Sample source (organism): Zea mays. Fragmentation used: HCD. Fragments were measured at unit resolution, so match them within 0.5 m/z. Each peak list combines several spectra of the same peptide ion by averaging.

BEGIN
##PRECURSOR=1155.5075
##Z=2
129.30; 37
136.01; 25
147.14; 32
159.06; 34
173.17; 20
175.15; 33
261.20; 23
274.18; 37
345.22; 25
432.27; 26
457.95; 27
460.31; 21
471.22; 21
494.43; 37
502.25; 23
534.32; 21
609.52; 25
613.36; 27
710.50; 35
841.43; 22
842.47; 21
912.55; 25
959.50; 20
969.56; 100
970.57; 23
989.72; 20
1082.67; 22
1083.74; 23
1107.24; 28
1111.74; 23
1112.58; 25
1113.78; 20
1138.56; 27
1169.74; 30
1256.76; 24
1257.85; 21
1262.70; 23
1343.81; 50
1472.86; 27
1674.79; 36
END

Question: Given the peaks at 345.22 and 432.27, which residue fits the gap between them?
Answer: With a residue mass of 87.03, serine (S) matches the gap of 87.05.

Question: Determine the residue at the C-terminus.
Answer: K, that is, lysine.

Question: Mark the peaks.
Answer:
147.14 y1
494.43 y4
609.52 y5
710.50 y6
841.43 y7
912.55 y8
969.56 y9
1082.67 y10
1169.74 y11
1256.76 y12
1343.81 y13
1472.86 y14
1674.79 y16
159.06 b2
274.18 b3
345.22 b4
432.27 b5
129.30 y1-H2O
471.22 b6-H2O
970.57 y9 13C
1257.85 y12 13C

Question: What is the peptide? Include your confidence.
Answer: SADASGFSDESSSIGAMTDSFIK (0.99)

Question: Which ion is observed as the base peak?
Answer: That's y9 at m/z 969.56, in other words the last 9 residues (GAMTDSFIK), charge 1+.

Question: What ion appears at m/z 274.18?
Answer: m/z 274.18 is labelled b3, which refers to the first 3 residues (SAD), charge 1+.

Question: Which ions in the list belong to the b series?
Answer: b2, b3, b4 and b5.

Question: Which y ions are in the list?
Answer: y1, y4, y5, y6, y7, y8, y9, y10, y11, y12, y13, y14 and y16.